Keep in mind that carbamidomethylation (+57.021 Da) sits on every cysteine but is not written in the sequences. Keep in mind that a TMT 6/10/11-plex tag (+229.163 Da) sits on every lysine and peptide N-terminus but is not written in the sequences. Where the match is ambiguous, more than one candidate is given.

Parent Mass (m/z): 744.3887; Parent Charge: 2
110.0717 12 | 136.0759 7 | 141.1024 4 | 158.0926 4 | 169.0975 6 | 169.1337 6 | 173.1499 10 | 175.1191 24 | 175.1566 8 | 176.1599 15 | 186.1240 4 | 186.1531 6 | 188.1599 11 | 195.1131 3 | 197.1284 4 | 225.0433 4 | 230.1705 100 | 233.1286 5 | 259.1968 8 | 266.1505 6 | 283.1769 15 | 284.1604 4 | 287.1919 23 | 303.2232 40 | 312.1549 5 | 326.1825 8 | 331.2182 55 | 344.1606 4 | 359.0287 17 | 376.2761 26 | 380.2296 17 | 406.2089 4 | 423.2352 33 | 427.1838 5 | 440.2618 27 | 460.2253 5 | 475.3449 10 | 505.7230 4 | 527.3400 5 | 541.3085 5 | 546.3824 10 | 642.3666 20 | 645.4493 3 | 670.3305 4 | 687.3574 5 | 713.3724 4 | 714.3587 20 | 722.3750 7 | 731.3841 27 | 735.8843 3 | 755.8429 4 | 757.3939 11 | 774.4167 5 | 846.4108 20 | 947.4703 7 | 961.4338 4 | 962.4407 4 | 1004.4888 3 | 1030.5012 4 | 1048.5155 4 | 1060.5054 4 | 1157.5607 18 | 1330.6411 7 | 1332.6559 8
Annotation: 141.1024 is internal PA-CO; 158.0926 is y_1-NH3; 169.0975 is internal PA; 169.1337 is internal PV-CO; 175.1191 is y_1; 195.1131 is internal PP; 197.1284 is internal PV; 230.1705 is whole tag; 266.1505 is internal PPA; 303.2232 is a_1; 312.1549 is internal PVD; 326.1825 is y_3-NH3; 331.2182 is b_1; 423.2352 is y_4-NH3; 427.1838 is internal PVDD; 440.2618 is y_4; 527.3400 is b_3; 541.3085 is y_5; 642.3666 is b_4; 713.3724 is y_6-H2O; 714.3587 is y_6-NH3; 731.3841 is y_6; 757.3939 is b_5; 846.4108 is y_7; 947.4703 is b_6; 961.4338 is y_8; 962.4407 is y_8+i; 1030.5012 is b_7-H2O; 1048.5155 is b_7; 1060.5054 is y_9; 1157.5607 is y_10
Ranked matches:
1) TPVDDW[Trp->Kynurenin]TPPAR | fairly confident, 90%
PTMs: oxidation to kynurenine on W6 | Chemical formula: C63[13C]4H103N16[15N]O21 | Precursor mass error: +0.6 ppm | Cleavages seen: 8 of 10 | Source protein: E3 ubiquitin/ISG15 ligase TRIM25 (Trim25, Q61510) | Location: 84-94 | Taxon: Mus musculus

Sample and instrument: The sample material stems from Mus musculus. Recorded for this sample: strain: C57BL/6 background; material: tibialis anterior muscle; health: mixed: healthy and Duchenne muscular dystrophy models; multiplexed genotypes: wild type, mdx, mdx52 (3 mice each); fraction: IEF fraction 27. Peptides were produced with trypsin as the protease. The spectra come from Q Exactive, and fragmentation was by HCD.